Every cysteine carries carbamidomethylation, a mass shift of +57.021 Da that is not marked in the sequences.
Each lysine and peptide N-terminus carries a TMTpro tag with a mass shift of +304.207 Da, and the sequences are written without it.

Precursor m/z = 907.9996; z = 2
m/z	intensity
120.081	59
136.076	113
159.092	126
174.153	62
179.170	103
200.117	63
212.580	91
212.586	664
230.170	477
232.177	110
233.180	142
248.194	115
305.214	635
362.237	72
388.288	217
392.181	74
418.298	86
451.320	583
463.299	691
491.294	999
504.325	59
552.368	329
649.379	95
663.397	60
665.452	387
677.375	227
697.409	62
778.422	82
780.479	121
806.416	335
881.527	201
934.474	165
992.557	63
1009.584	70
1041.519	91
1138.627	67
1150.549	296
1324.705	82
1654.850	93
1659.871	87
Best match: WWEQTDLTK - high, 99%
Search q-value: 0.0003
Observed mass: 1813.985 Da
Annotation: 491.294 -> b1; 463.299 -> a1; 305.214 -> tag ion; 451.320 -> y1; 665.452 -> y3; 806.416 -> b3; 552.368 -> y2; 1150.549 -> b6; 677.375 -> b2; 881.527 -> y5; 934.474 -> b4; 159.092 -> immonium W; 780.479 -> y4; 649.379 -> a2; 778.422 -> a3; 1324.705 -> y8; 1009.584 -> y6; 1138.627 -> y7; 992.557 -> y6-NH3

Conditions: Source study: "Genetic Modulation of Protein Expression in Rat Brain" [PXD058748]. The sample derives from Rattus norvegicus. Sample details: material: whole brain. Proteins were proteolysed with trypsin. Setup: Orbitrap Fusion, HCD.